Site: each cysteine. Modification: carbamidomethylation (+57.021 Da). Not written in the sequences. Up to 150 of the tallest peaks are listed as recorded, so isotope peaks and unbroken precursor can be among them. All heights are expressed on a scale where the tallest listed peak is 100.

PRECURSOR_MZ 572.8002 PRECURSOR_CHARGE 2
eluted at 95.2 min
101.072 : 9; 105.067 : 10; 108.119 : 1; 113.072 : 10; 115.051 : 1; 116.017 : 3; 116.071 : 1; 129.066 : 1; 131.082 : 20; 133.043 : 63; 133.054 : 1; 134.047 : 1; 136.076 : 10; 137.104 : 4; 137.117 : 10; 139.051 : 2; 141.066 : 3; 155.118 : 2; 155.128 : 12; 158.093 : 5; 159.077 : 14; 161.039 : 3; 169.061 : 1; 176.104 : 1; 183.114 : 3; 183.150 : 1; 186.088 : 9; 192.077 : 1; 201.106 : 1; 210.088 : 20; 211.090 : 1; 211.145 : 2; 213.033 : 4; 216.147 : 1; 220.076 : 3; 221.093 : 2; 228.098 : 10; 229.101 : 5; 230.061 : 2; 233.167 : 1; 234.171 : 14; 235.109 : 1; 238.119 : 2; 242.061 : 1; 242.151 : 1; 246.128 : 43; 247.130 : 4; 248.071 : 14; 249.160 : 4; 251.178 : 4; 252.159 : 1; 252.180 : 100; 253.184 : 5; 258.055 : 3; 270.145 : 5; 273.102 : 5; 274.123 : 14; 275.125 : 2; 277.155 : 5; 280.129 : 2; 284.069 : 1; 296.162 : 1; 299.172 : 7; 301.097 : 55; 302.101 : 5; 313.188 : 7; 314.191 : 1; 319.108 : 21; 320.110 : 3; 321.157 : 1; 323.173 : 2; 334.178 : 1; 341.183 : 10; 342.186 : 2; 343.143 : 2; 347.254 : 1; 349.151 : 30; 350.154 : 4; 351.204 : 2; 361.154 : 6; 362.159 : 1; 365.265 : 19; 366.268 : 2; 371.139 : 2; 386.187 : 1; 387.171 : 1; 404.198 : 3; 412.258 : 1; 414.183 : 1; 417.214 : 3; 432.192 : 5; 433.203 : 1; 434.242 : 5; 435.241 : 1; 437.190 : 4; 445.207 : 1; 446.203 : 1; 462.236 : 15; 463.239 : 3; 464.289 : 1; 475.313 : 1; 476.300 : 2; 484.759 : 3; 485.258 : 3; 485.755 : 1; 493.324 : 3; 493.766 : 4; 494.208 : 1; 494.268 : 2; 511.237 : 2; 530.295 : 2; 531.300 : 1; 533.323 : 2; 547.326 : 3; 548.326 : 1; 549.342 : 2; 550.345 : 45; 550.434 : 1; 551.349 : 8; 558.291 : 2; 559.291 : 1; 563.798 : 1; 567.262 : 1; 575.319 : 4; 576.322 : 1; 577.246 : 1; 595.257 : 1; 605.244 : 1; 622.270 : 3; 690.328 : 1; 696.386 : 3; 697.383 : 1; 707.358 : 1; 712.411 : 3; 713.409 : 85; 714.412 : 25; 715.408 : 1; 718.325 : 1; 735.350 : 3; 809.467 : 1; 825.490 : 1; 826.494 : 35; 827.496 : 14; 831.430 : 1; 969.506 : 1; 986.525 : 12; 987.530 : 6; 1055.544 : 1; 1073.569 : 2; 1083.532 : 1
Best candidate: ASCLYGQLPK(+8.01)
Posterior probability: 99%
Not ruled out: nothing close
Elemental formula: C44[13C]6H81N11[15N]2O15S; Matched intensity: 80%; Bond coverage: 8 of 9; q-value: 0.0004; Protein match: Glutathione S-transferase P (GSTP1, P09211); Residues: 46-55; Order not fixed by the main ion series: A1-S2
Peak annotations:
101.072  imm(Q)
131.082  a(2)
133.043  imm(C(cam))
134.047  imm(C(cam)) 13C
136.076  imm(Y)
137.117  y(1)-H2O
141.066  b(2)-H2O
155.128  y(1)
158.093  internal GQ-CO
159.077  b(2)
183.150  internal LP-CO
186.088  internal GQ
211.145  internal LP
220.076  internal SC-CO
221.093  internal YG
230.061  internal SC-H2O
234.171  y(2)-H2O
242.151  internal QL
246.128  internal CL-CO
247.130  internal CL-CO 13C
248.071  internal SC
249.160  internal LY-CO
252.180  y(2)
253.184  y(2) 13C
274.123  internal CL
275.125  internal CL 13C
277.155  internal LY
299.172  internal GQL
301.097  b(3)-H2O
302.101  b(3)-H2O 13C
319.108  b(3)
320.110  b(3) 13C
334.178  internal LYG
343.143  internal SCL-H2O
347.254  y(3)-H2O
349.151  internal YGQ
350.154  internal YGQ 13C
361.154  internal SCL
362.159  internal SCL 13C
365.265  y(3)
366.268  y(3) 13C
404.198  a(4)
414.183  b(4)-H2O
432.192  b(4)
437.190  internal CLY
462.236  internal LYGQ
463.239  internal LYGQ 13C
475.313  y(4)-H2O
476.300  y(4)-NH3
485.258  y(8)-NH3 2+
485.755  y(8)-NH3 2+ 13C
493.324  y(4)
493.766  y(8) 2+
494.208  internal CLYG
494.268  y(8) 2+ 13C
533.323  y(5)-NH3
550.345  y(5)
551.349  y(5) 13C
563.798  precursor-H2O 2+
567.262  a(5)
577.246  b(5)-H2O
595.257  b(5)
696.386  y(6)-NH3
697.383  y(6)-NH3 13C
713.409  y(6)
714.412  y(6) 13C
809.467  y(7)-NH3
826.494  y(7)
827.496  y(7) 13C
969.506  y(8)-NH3
986.525  y(8)
987.530  y(8) 13C
1055.544  y(9)-H2O

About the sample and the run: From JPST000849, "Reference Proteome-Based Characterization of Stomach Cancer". Sample organism: Homo sapiens. Gastric cancer cell lysates mixed with a heavy SILAC-labelled reference proteome, digested, peptides fractionated, and fractions analysed by LC-MS/MS on a Q Exactive. Conditions of this sample: strain: SNU-5; material: cells; health: stomach cancer; fraction: fraction 7. Digested with trypsin. Acquired on Q Exactive with HCD.